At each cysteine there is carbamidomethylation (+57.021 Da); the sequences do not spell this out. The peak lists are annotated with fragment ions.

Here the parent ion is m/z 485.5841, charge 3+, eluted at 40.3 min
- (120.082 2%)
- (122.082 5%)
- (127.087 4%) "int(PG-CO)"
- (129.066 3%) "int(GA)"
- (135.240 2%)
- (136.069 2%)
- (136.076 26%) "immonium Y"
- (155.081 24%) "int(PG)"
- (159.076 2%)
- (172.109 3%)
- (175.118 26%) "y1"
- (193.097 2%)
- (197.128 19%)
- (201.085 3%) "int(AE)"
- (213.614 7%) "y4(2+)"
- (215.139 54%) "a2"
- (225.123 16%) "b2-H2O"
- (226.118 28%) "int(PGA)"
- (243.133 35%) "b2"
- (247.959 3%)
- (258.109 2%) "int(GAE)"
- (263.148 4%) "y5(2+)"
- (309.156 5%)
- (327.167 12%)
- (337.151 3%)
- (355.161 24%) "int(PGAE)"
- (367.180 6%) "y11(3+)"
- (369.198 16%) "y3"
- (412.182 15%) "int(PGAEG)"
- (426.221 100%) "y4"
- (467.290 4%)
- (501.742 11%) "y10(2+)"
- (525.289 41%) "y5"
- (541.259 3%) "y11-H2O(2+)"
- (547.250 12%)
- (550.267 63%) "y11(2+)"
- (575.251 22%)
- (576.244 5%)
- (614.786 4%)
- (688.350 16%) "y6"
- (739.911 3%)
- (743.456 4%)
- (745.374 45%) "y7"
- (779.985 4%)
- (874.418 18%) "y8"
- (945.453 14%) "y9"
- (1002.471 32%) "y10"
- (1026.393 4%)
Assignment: Q(deam)LLPGAEGYVGGHR - 0.99
Chemical formula: C64H99N19O20 | Precursor error: -0.6 ppm

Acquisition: The sample was taken from Homo sapiens. Enzymatic digestion was performed using trypsin. Peptides were fragmented with HCD.